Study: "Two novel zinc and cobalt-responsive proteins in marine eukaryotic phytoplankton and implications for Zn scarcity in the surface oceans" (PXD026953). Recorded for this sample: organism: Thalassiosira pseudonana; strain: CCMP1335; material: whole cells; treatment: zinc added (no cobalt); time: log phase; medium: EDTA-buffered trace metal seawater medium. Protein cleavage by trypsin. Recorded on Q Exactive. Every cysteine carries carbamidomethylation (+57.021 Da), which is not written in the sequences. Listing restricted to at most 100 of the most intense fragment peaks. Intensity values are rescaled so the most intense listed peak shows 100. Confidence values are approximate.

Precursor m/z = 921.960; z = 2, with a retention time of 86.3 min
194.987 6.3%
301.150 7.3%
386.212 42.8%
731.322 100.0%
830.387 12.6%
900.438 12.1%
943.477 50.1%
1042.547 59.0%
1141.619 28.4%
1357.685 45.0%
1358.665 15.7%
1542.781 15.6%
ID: AASAGQSEVVLVGCGAPNR
Confidence: probable
Chemical formula: C75H127N25O27S; Calculated monoisotopic mass: 1841.9054 Da; Share of listed intensity explained: 94%; Cleavages seen: 8 of 18; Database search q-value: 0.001; Termini: one end was not made by the enzyme
Ion assignments: [(731.322, "y7"), (1042.547, "y10"), (943.477, "y9"), (1357.685, "y13"), (386.212, "y3"), (1141.619, "y11"), (1542.781, "y15"), (830.387, "y8"), (900.438, "b10"), (301.150, "b4")]